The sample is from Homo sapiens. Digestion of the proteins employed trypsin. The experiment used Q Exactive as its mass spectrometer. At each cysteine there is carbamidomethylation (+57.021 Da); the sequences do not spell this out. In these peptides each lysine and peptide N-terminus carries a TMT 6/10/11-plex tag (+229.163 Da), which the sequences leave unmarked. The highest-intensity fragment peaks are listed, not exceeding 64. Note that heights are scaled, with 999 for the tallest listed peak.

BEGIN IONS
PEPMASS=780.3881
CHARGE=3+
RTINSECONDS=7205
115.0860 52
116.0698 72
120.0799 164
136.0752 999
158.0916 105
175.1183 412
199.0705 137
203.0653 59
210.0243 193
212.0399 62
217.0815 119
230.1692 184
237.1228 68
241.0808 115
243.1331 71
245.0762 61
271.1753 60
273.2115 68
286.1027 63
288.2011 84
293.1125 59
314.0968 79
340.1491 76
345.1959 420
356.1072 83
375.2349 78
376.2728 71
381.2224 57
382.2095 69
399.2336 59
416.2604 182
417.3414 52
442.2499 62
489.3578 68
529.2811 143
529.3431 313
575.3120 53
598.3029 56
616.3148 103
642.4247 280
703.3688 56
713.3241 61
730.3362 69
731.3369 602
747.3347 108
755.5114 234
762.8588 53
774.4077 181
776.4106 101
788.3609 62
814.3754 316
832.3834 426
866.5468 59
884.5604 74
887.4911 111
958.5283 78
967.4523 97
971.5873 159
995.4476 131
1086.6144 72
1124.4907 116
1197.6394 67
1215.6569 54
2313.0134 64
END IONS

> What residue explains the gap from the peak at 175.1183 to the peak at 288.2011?
The peaks are 113.0828 apart, matching leucine or isoleucine (L/I) with residue mass 113.0841.

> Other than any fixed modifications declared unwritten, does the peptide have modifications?
No, there is none to report.

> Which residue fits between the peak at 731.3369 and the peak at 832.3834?
Difference 101.0465, in line with threonine (T) (residue mass 101.0477).

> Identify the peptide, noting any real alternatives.
* DPSSDTYEEDSELLLQIR 99%

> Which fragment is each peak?
175.1183: y1 | 288.2011: y2 | 416.2604: y3 | 529.3431: y4 | 642.4247: y5 | 755.5114: y6 | 884.5604: y7 | 971.5873: y8 | 1086.6144: y9 | 1215.6569: y10 | 345.1959: b1 | 442.2499: b2 | 529.2811: b3 | 616.3148: b4 | 731.3369: b5 | 832.3834: b6 | 995.4476: b7 | 1124.4907: b8 | 158.0916: y1-NH3 | 271.1753: y2-NH3 | 399.2336: y3-NH3 | 866.5468: y7-H2O | 1197.6394: y10-H2O | 598.3029: b4-H2O | 713.3241: b5-H2O | 814.3754: b6-H2O | 967.4523: a7 | 199.0705: int. DT-H2O | 203.0653: int. SD | 217.0815: int. DT | 243.1331: int. EL | 245.0762: int. ED | 293.1125: int. YE | 136.0752: Y immonium | 230.1692: whole tag

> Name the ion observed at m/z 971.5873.
The peak at m/z 971.5873 is y8: the last 8 residues (SELLLQIR), charge 1+.

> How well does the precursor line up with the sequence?
+1.9 ppm, based on a calculated m/z of 780.3866.